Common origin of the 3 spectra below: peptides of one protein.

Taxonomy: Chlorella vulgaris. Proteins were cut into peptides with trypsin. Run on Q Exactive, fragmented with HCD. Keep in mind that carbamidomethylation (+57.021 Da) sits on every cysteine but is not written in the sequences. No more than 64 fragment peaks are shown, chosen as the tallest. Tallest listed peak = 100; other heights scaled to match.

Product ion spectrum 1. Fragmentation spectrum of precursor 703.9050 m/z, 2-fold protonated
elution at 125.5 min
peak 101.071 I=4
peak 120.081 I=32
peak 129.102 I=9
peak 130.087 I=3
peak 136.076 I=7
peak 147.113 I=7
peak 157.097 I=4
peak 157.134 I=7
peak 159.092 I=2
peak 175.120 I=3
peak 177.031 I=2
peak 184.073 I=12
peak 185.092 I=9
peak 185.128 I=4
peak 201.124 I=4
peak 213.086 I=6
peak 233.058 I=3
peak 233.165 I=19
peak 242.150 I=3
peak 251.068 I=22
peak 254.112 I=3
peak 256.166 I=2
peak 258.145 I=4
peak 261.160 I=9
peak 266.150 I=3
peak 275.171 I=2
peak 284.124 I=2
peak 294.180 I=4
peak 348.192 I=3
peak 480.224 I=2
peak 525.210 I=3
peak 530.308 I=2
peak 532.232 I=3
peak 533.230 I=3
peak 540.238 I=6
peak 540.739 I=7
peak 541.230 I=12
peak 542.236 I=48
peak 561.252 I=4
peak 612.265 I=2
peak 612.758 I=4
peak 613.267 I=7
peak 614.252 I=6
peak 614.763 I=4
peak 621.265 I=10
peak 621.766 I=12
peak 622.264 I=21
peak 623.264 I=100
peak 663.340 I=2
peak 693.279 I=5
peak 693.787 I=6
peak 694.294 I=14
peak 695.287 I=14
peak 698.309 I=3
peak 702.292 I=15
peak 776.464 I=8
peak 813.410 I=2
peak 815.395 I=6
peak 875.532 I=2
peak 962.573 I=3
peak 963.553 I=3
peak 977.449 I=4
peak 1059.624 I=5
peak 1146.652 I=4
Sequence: FLSPSVAGFLLQK
Confidence: confident, 99%
Assigned peaks:
- y1 +K, 147.113
- y2 +Q, 275.171
- y7, 776.464
- y8 +V, 875.532
- y9 +S, 962.573
- y10 +P, 1059.624
- y10 2+, 530.308
- y11 +S, 1146.652
- b2 +FL, 261.160
- b3 +S, 348.192
- y1-H2O, 129.102
- y1-NH3, 130.087
- y2-NH3, 258.145
- a2, 233.165
- imm(Q), 101.071
- imm(F), 120.081

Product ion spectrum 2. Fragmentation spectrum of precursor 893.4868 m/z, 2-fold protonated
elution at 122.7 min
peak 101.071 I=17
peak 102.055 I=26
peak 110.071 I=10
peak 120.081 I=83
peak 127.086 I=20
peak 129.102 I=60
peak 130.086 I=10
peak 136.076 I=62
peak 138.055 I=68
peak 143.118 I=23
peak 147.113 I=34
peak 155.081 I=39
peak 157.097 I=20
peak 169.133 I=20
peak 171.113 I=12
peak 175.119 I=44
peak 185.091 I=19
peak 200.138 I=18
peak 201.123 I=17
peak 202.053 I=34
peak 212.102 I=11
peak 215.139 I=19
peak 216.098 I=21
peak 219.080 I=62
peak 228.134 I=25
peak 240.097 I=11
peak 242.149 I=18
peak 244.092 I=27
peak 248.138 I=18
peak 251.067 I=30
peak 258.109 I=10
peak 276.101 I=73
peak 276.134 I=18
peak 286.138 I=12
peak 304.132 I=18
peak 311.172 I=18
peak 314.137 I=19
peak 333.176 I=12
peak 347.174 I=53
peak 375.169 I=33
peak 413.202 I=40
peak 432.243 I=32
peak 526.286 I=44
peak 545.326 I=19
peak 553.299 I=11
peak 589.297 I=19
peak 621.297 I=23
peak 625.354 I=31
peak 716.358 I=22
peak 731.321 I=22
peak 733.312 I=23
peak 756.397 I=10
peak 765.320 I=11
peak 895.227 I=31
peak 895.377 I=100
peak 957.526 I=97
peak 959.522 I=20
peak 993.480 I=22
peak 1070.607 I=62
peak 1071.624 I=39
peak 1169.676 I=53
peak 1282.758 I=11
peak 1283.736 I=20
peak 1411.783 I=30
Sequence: AM(+15.99)GVEIVLPTDVIVADK
Confidence: confident, 99%
Assigned peaks:
- y1 +K, 147.113
- y3 +AD, 333.176
- y4 +V, 432.243
- y5 +I, 545.326
- y9, 957.526
- y10 +L, 1070.607
- y11 +V, 1169.676
- y12 +I, 1282.758
- b2 +AM(+15.99), 219.080
- b3 +G, 276.101
- b4 +V, 375.169
- b7 +EIV, 716.358
- y1-H2O, 129.102
- y1-NH3, 130.086
- b2-CH4SO, 155.081
- b3-CH4SO, 212.102
- b4-CH4SO, 311.172
- b6-CH4SO, 553.299
- a4, 347.174
- int(GVE), 286.138
- int(M(+15.99)GV), 304.132
- int(PTDV), 413.202
- int(PTDVI), 526.286
- int(PTDVIV), 625.354
- imm(E), 102.055

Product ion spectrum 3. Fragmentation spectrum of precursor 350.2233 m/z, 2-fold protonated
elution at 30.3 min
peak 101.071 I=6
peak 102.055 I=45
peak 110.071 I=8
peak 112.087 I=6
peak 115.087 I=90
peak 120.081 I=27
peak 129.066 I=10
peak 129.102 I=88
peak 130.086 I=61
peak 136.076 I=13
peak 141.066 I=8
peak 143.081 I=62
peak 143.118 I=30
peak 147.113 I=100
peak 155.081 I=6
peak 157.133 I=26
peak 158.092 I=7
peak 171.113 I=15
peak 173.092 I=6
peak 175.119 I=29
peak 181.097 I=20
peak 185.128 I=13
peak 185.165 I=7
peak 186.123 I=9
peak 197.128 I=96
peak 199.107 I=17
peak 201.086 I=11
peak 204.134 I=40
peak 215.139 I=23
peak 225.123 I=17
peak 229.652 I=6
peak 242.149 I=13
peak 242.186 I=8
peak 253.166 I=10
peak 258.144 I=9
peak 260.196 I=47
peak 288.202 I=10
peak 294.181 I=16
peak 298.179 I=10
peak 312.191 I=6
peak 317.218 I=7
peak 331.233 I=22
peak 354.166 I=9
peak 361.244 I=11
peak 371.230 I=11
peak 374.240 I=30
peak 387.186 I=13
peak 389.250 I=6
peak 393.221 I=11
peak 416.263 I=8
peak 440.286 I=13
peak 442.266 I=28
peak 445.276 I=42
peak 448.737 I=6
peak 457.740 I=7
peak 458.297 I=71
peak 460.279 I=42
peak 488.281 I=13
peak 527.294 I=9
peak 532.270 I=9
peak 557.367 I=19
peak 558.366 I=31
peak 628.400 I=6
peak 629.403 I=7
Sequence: AAVPTLK
Confidence: confident, 99%
Assigned peaks:
- y1 +K, 147.113
- y2 +L, 260.196
- y3 +T, 361.244
- y4 +P, 458.297
- y4 2+, 229.652
- y5 +V, 557.367
- y6 +A, 628.400
- b2 +AA, 143.081
- b3 +V, 242.149
- y1-H2O, 129.102
- y1-NH3, 130.086
- y2-H2O, 242.186
- y4-H2O, 440.286
- a2, 115.087
- int(PTL-H2O), 294.181
- int(PTL), 312.191

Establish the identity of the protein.
Phosphoglycerate kinase (D9Q98_003661, A0A9D4TT17).

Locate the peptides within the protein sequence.
AAVPTLK (107-113), FLSPSVAGFLLQK (230-242), AMGVEIVLPTDVIVADK (324-340).

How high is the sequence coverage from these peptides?
37 of the 463 residues, or 8%.